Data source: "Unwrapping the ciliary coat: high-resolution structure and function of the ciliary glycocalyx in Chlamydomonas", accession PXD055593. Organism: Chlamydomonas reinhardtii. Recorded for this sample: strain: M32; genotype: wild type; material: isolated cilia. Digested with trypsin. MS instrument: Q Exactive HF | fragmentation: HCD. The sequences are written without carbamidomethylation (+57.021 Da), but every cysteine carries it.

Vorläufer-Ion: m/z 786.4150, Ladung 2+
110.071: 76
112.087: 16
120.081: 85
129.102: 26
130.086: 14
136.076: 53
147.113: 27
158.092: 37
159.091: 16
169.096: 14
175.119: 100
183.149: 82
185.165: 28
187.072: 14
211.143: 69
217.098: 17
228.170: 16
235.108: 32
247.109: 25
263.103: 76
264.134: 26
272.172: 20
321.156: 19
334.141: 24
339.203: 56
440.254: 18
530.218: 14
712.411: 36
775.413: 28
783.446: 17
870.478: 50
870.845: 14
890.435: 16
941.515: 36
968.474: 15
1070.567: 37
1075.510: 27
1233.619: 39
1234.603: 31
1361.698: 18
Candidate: PLQYEASAPALGGAAR
Certainty: almost certain
Explained intensity: 47%
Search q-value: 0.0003
Protein's organism: Chlamydomonas reinhardtii
Measured neutral mass: 1570.815 Da
Peak assignments:
mz,ion
112.09,R-NH3 immonium
136.08,Y immonium
158.09,y1-NH3
169.10,internal AP
175.12,y1
183.15,a2
211.14,b2
339.20,b3
712.41,y8
783.45,y9
870.48,y10
941.52,y11
1070.57,y12
1233.62,y13